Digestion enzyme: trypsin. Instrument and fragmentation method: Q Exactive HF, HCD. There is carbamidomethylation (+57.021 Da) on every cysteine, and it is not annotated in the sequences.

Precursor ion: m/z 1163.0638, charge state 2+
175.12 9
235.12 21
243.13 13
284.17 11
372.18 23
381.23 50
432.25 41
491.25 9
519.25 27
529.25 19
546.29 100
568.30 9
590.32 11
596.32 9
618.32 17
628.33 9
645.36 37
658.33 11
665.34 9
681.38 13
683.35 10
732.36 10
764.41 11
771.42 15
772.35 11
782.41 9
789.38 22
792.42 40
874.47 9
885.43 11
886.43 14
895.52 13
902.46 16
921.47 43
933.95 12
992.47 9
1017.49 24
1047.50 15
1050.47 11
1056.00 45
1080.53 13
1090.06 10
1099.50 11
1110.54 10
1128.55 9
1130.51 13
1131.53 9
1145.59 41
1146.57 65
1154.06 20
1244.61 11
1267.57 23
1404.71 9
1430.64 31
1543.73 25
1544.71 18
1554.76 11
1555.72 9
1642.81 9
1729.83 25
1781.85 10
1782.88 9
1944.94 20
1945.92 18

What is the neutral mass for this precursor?
2324.113 Da. Working: subtract the proton mass 1.00728 from the m/z, then multiply by 2.

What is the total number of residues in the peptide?
Its length is 19 residues.

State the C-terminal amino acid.
Lysine, i.e. K.

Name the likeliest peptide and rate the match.
TLPFHSVIYHEDDINYPHK
Reliability: almost certain, 99%
Not ruled out: none in contention

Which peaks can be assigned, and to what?
284.17 is y2, 381.23 is y3, 658.33 is y5, 771.42 is y6, 886.43 is y7, 1130.51 is y9, 1267.57 is y10, 1430.64 is y11, 1543.73 is y12, 1642.81 is y13, 1729.83 is y14, 933.95 is y15++, 1056.00 is y17++, 596.32 is b5, 683.35 is b6, 782.41 is b7, 895.52 is b8, 1781.85 is b15, 1944.94 is b16, 1047.50 is y17-NH3++, 665.34 is b6-H2O, 764.41 is b7-H2O, 1154.06 is precursor-H2O++, 681.38 is internal-PFHSVI

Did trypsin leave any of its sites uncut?
Zero missed sites.